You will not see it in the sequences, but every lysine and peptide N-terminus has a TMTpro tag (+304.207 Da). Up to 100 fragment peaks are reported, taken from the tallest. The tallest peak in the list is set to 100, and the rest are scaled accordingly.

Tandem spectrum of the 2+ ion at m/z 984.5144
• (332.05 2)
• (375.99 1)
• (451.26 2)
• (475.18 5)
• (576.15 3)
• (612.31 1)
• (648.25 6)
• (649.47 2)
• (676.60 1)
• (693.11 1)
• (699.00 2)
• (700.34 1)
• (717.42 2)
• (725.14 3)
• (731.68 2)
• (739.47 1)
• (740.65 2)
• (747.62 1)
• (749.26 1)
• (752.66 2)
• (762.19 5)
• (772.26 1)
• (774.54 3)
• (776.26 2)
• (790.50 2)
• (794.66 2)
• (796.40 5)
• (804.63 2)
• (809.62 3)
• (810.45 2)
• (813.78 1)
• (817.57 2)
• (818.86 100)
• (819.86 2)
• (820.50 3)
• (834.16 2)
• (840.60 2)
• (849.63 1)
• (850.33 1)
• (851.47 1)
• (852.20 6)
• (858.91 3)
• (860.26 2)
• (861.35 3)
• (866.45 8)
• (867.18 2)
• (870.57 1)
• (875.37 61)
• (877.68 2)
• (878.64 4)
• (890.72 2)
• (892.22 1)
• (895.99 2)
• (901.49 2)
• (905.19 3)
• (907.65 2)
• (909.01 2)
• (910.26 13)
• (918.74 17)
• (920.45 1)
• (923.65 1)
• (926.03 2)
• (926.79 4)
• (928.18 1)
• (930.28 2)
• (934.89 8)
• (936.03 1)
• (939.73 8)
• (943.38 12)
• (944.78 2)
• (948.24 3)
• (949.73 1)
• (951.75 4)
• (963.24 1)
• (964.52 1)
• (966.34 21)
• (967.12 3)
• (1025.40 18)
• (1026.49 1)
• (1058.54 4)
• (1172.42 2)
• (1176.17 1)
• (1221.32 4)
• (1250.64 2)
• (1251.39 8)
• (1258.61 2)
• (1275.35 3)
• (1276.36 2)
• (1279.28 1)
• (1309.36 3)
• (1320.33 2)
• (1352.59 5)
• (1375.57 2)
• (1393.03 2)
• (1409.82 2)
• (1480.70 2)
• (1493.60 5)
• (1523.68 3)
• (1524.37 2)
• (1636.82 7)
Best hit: AVTGYNDPETGNIISL, probability 99%
Modified residues: only the fixed ones
Formula: C80[13C]7H139N19[15N]2O30
From protein: Desmoplakin (DSP, P15924)
Measured neutral mass: 1967.014 Da
Order not fixed by the main ion series: A1-V2, G4-Y5, P8-E9, G11-N12, I14-L16
Ion assignments: 332.05 is y3, 717.42 is y7, 943.38 is y9, 1058.54 is y10, 1172.42 is y11, 1493.60 is y14, 475.18 is b2, 576.15 is b3, 796.40 is b5, 910.26 is b6, 1025.40 is b7, 1251.39 is b9, 1352.59 is b10, 1523.68 is b12, 1636.82 is b13, 1026.49 is b7 isotope

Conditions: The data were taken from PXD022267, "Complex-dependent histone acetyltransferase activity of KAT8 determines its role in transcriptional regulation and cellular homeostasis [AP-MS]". The specimen is from Homo sapiens. The study examines how the acetyltransferase KAT8 acts within the NSL and MSL complexes in human cells. For this interactome part, FLAG-tagged NSL complex members (KANSL2, KANSL3, KAT8) were immunoprecipitated from THP-1 cells and compared with parental THP-1 cells, four replicates each, multiplexed with TMTpro. Experimental condition: strain: THP-1; material: cells, anti-FLAG immunoprecipitate; treatment: anti-FLAG pull-down; mixed bait: parental, FLAG-KANSL2, FLAG-KANSL3, FLAG-KAT8. Cleavage enzyme: trypsin. Measured on Orbitrap Fusion Lumos (CID). Fragment tolerance: 0.5 m/z.